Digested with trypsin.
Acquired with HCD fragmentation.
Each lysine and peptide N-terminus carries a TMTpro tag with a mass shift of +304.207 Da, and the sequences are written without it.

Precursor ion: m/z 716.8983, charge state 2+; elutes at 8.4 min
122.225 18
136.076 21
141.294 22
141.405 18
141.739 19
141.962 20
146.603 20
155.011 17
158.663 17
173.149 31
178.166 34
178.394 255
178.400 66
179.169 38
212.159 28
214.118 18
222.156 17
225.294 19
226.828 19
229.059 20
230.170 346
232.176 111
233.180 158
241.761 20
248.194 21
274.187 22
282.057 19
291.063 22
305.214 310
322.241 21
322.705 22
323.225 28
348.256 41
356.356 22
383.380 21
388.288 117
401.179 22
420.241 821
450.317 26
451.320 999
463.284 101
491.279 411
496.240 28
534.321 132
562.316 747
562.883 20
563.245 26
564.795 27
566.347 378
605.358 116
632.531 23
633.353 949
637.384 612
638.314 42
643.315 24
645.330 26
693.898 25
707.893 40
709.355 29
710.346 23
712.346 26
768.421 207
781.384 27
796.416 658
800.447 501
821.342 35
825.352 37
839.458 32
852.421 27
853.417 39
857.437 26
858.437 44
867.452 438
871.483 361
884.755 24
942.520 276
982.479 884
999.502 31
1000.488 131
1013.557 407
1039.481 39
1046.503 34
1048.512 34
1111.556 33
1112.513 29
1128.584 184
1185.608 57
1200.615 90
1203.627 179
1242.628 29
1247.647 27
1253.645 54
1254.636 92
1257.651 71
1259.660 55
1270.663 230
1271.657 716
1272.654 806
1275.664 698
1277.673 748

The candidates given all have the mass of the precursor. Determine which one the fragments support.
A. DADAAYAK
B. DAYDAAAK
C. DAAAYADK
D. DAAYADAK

Answer: C (DAAAYADK).

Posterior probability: 0.99
Fragment assignments: [(136.08, "imm Y"), (214.12, "AAA internal"), (305.21, "whole tag"), (420.24, "b1"), (451.32, "y1"), (463.28, "a2"), (491.28, "b2"), (534.32, "a3"), (562.32, "b3"), (566.35, "y2"), (605.36, "a4"), (633.35, "b4"), (637.38, "y3"), (707.89, "precursor-H2O++"), (768.42, "a5"), (796.42, "b5"), (800.45, "y4"), (839.46, "a6"), (867.45, "b6"), (871.48, "y5"), (942.52, "y6"), (982.48, "b7"), (1013.56, "y7")]